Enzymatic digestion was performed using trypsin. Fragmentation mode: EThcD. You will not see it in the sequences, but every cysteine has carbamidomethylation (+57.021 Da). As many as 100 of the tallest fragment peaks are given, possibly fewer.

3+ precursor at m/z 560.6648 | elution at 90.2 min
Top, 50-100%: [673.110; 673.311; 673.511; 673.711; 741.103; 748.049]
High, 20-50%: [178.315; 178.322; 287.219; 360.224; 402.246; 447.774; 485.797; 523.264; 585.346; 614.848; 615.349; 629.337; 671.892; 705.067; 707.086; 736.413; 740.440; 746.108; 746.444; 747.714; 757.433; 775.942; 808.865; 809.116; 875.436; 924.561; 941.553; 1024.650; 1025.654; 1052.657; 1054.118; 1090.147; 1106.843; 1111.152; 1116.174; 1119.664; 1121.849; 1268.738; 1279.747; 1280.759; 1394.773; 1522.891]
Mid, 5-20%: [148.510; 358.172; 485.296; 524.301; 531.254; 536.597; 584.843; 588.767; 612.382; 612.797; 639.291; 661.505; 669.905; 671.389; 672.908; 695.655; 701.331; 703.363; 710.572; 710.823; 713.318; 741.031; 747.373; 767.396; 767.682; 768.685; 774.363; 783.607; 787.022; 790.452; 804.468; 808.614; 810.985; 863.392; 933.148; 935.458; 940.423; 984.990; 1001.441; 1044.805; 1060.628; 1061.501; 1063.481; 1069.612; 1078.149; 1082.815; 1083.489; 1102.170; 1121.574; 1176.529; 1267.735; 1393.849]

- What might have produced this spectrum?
  LRDLPQALKEVLER
How sure: 99%

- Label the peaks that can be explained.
  c9+ at 1052.66; c13+ at 1522.89; z13++ at 775.94; c2+ at 287.22; c6+ at 740.44; z12+ at 1394.77; c8+ at 924.56; z8+ at 941.55; c11+ at 1280.76; z5+ at 629.34; z6+ at 757.43; c3+ at 402.25; z11+ at 1279.75; z9+ at 1069.61; c12+ at 1393.85; c5+ at 612.38

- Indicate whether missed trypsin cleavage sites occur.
  Yes: after R2 and K9 (2 in all).

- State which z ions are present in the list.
  z5, z6, z8, z9, z11, z12 and z13.

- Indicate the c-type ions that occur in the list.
  c2, c3, c5, c6, c8, c9, c11, c12 and c13.

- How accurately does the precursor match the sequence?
  Expected m/z 560.6649; deviation -0.3 ppm.